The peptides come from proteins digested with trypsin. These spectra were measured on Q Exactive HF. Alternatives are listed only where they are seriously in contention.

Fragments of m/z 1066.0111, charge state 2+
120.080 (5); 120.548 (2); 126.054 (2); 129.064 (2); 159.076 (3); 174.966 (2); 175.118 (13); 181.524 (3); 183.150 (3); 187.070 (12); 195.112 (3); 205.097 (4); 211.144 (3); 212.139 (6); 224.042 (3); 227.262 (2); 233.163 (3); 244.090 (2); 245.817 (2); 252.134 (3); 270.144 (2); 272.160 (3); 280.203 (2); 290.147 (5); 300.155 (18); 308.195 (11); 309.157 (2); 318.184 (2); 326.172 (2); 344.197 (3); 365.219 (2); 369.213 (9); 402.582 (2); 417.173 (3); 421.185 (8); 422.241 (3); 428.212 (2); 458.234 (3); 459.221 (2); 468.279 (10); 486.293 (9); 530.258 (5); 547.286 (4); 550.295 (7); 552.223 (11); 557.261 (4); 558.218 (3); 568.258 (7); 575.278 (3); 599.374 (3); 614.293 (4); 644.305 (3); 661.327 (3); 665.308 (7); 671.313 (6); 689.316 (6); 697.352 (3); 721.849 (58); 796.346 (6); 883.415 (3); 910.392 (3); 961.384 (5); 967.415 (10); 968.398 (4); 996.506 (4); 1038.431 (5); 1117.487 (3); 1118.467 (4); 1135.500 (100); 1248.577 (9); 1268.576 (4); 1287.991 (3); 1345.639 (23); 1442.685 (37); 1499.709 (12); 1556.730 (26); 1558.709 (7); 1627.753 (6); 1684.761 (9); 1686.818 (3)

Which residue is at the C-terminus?
That is arginine (R).

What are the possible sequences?
GELFGAGGPPLPAGNMLMMDR
P(correct): 0.99
Also possible: n/a

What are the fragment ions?
m/z 1135.500: y10
m/z 721.849: y13^2+
m/z 1442.685: y13
m/z 1556.730: y15
m/z 1345.639: y12
m/z 300.155: b3
m/z 175.118: y1
m/z 1499.709: y14
m/z 187.070: b2
m/z 552.223: y4
m/z 308.195: internal PPL
m/z 967.415: y8
m/z 1248.577: y11
m/z 421.185: y3
m/z 550.295: internal PLPAGN
m/z 568.258: y10^2+
m/z 665.308: y5
m/z 689.316: b8
m/z 796.346: y6
m/z 1627.753: y16
m/z 671.313: b8-18
m/z 290.147: y2
m/z 120.080: imm(F)
m/z 547.286: a6
m/z 614.293: b7-18
m/z 1118.467: y10-17
m/z 205.097: internal FG
m/z 996.506: b11
m/z 272.160: a3
m/z 183.150: internal PL-28
m/z 1117.487: y10-18
m/z 661.327: a8
m/z 883.415: b10
m/z 195.112: internal PP
m/z 575.278: b6
m/z 910.392: y7
m/z 211.144: internal PL
m/z 252.134: internal GPP
m/z 159.076: a2
m/z 365.219: internal GPPL
m/z 129.064: internal GA

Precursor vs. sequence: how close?
Since the calculated m/z is 1066.0103, the error works out to +0.8 ppm.

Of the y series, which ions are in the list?
y1, y2, y3, y4, y5, y6, y7, y8, y10, y11, y12, y13, y14, y15 and y16.

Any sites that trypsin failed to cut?
Zero missed sites.